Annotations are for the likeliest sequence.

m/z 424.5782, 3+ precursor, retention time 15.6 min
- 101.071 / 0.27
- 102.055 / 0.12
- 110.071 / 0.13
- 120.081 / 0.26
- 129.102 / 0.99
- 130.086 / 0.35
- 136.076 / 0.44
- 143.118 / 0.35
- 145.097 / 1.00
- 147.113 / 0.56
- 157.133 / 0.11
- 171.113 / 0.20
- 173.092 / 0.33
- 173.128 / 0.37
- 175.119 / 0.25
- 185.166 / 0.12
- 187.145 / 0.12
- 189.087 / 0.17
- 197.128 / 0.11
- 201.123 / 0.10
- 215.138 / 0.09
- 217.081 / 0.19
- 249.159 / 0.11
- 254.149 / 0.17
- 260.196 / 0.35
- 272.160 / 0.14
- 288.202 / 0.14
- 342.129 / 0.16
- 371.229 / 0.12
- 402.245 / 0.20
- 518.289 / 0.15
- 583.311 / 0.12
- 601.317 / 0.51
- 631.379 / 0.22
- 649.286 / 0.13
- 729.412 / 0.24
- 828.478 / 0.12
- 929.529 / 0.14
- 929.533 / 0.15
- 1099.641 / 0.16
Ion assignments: 147.113: y1, 729.412: y6, 828.478: y7, 929.529: y8, 129.102: y1-H2O, 130.086: y1-NH3, 101.071: a2
Matches: {"AGITTVD(+57.02)VLTPK": 0.35, "another sequence or form": 0.65}
Precursor neutral mass: 1270.713 Da

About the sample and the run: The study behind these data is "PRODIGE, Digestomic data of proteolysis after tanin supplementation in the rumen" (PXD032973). Sample organism: Medicago x varia. The proteins were cleaved with trypsin.